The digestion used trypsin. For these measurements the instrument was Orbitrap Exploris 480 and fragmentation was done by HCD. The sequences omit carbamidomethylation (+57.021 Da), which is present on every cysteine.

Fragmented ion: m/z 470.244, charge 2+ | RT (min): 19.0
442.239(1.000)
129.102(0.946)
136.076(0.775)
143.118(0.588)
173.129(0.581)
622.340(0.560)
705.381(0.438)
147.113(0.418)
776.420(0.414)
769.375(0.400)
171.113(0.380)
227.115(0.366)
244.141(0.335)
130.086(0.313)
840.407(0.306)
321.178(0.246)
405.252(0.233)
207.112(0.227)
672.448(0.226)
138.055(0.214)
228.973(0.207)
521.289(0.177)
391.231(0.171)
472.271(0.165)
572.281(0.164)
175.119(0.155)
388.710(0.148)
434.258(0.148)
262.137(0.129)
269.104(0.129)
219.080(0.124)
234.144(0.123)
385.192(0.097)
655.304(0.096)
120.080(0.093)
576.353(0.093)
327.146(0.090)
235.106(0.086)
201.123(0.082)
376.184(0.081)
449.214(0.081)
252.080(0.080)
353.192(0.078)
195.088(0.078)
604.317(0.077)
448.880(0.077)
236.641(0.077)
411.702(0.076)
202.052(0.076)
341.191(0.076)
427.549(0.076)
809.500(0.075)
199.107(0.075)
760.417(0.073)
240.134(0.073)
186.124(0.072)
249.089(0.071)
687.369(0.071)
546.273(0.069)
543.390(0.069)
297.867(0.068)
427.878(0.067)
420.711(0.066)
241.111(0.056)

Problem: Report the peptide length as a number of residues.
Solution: 9 amino acid residues.

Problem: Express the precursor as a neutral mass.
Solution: The expression (m/z − 1.00728) × 2 evaluates to 938.473 Da.

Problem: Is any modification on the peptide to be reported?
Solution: The answer is yes: oxidation on M3.

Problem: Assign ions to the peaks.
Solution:
147.11: y1+ +K
234.14: y2+ +S
321.18: y3+ +S
434.26: y4+ +L
521.29: y5+ +S
622.34: y6+ +T
769.38: y7+ +M(+15.99)
385.19: y7++
840.41: y8+ +A
420.71: y8++
171.11: b2+ +VA
129.10: y1-H2O+
130.09: y1-NH3+
705.38: y7-CH4SO+
353.19: y7-CH4SO++
376.18: y7-H2O++
776.42: y8-CH4SO+
388.71: y8-CH4SO++
411.70: y8-H2O++
143.12: a2+

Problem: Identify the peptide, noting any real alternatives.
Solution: VAM(+15.99)TSLSSK - 99%